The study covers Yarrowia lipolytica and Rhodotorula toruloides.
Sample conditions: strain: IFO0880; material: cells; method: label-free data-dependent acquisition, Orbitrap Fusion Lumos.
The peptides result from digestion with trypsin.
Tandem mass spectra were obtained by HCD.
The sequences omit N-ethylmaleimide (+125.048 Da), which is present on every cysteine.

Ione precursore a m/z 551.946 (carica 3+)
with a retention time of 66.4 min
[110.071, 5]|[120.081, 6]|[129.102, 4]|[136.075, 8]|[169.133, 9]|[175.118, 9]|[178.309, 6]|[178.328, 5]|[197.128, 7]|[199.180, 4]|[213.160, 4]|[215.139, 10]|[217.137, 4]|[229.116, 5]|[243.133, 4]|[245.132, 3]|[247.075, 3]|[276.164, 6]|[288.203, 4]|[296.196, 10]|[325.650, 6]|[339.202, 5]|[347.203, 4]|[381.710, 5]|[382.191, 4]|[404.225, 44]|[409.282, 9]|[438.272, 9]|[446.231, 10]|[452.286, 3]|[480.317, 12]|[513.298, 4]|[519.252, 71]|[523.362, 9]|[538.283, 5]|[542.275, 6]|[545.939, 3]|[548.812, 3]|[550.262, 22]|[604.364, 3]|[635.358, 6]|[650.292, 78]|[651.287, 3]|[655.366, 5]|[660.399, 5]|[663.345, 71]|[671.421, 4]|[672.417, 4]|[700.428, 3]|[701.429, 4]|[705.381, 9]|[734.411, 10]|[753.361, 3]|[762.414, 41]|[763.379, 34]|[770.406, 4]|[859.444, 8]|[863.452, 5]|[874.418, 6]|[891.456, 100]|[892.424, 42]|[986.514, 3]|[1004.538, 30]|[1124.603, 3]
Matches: {"RYTELVELMDGATR": 0.99}
Chemical formula: C70H116N20O24S
Theoretical neutral mass: 1652.8192 Da
Intensity explained: 74%
Bonds covered: 10 of 13
Protein: SET domain-containing protein (FGENESH: predicted gene_7.108, A0A0K3CGZ3)
Measured neutral mass: 1652.816 Da
Peak identities: 136.075 = immonium Y | 175.118 = y1 | 213.160 = int. LV | 215.139 = int. EL-CO | 217.137 = int. LM-CO | 229.116 = int. VE | 243.133 = int. EL | 245.132 = int. LM | 247.075 = int. MD | 276.164 = y2 | 325.650 = y6 2+ | 347.203 = y3 | 381.710 = b6 2+ | 382.191 = y7 2+ | 404.225 = y4 | 446.231 = b7 2+ | 519.252 = y5 | 545.939 = precursor-H2O 3+ | 550.262 = b4 | 650.292 = y6 | 663.345 = b5 | 762.414 = b6 | 763.379 = y7 | 891.456 = b7 | 892.424 = y8 | 1004.538 = b8